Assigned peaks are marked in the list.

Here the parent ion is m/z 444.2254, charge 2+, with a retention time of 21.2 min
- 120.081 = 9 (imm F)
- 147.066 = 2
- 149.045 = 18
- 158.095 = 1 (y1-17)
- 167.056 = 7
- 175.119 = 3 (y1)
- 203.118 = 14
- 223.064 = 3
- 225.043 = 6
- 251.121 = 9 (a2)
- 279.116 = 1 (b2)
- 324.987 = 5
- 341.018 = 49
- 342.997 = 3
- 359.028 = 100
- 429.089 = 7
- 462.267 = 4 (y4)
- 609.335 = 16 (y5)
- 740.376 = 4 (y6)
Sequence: FMFSSLR
Chance of being right: 90%
Elemental formula: C41H62N10O10S
Calculated mass: 886.4371 Da
Error: -1.0 ppm
Explained intensity: 18%
Cleavages seen: 4 of 6
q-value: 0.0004
Peptide ends: one end was not made by the enzyme
Stretches of unproven order: S4-L6

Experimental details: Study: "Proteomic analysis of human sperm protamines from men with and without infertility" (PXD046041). Material from Homo sapiens was analysed. Conditions of this sample: material: sperm; extract: acid-extracted protamines, gel bands of protamine 1 and 2. Proteolytic enzyme: trypsin. The instrument used was Orbitrap Fusion Lumos.